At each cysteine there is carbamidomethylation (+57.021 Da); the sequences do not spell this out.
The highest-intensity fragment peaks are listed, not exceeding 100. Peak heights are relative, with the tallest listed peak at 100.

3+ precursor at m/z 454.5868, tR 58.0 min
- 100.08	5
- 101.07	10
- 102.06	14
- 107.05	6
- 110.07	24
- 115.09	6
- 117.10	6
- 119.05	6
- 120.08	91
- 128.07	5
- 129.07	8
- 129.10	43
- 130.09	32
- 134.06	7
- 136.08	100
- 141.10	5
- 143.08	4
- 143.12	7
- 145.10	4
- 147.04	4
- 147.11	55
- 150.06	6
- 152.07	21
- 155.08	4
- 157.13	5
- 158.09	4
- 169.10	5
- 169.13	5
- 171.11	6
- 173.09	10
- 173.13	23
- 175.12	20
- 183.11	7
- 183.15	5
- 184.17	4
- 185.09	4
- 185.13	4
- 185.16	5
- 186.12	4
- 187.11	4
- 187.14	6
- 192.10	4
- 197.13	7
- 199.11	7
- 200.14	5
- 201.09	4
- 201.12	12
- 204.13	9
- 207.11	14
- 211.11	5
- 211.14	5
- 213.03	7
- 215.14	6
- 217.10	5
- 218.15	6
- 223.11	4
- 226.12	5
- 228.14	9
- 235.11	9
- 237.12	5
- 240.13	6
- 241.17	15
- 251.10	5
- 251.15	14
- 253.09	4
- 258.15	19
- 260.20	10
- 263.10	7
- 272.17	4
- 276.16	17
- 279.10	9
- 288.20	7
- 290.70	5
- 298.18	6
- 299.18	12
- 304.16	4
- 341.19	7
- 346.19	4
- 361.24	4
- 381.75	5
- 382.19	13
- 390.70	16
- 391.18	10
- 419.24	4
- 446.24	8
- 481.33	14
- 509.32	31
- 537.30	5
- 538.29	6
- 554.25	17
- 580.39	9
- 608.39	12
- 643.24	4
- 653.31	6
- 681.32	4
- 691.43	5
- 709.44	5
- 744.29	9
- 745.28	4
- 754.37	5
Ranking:
- AARPLVTVYDEK, almost certain
Mods: none
Formula: C61H100N16O19
Precursor error: +2.6 ppm
Share of listed intensity explained: 38%
Backbone bonds with an ion: 9 of 11
Protein's organism: Caenorhabditis elegans
Measured neutral mass: 1360.739 Da
Annotated peaks: 102.06 immonium E | 115.09 a2 | 129.10 y1-H2O | 130.09 y1-NH3 | 136.08 immonium Y | 143.08 b2 | 147.11 y1 | 258.15 y2-H2O | 276.16 y2 | 299.18 b3 | 391.18 y3 | 481.33 a5 | 509.32 b5 | 554.25 y4 | 580.39 a6 | 608.39 b6 | 653.31 y5 | 709.44 b7 | 754.37 y6

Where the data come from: The study's record names Caenorhabditis elegans and Homo sapiens. The peptides come from proteins digested with trypsin. Note that the data were acquired on Q Exactive HF with HCD fragmentation.